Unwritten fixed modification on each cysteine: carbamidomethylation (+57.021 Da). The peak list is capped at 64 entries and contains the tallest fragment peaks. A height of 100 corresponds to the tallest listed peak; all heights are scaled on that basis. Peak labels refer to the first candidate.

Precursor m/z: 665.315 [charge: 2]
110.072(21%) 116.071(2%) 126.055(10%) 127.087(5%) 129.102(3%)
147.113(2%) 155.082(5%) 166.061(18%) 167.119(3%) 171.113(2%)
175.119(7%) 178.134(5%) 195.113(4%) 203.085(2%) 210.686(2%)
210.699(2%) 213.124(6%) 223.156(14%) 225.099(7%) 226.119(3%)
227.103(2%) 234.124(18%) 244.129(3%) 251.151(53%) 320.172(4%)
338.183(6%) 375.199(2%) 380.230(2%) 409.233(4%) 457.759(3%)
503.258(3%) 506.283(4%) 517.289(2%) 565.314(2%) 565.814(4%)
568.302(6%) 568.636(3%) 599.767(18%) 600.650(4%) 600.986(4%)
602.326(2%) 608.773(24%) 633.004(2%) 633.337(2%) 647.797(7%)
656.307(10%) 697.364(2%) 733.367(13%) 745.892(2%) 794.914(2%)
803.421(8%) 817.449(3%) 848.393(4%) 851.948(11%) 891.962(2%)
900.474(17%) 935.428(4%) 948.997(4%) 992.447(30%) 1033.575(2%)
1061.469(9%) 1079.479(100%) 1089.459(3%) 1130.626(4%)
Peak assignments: {"175.119": "y1 +R", "375.199": "y3 +AE", "503.258": "y4 +Q", "602.326": "y5 +V", "733.367": "y6 +M", "848.393": "y7 +D", "935.428": "y8 +S", "992.447": "y9 +G", "1079.479": "y10 +S", "608.773": "y11^2+ +H", "251.151": "b2 +LH", "338.183": "b3 +S", "1061.469": "y10-H2O", "599.767": "y11-H2O^2+", "320.172": "b3-H2O", "223.156": "a2", "656.307": "p-H2O^2+", "225.099": "internal HS", "110.072": "immonium H"}
Sequence: LHSGSDMVQAER, 99%
Mods: none
Elemental formula: C53H88N18O20S
Monoisotopic mass: 1328.6143 Da
Intensity explained: 62%
Cleavages seen: 10 of 11
Measured neutral mass: 1328.615 Da

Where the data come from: The sample was prepared from Homo sapiens. Experimental condition: material: stimulated saliva; extract: LysC and trypsin digest; method: nano-LC C18 reversed phase, Q Exactive HF, top12 DDA HCD. These are HCD spectra.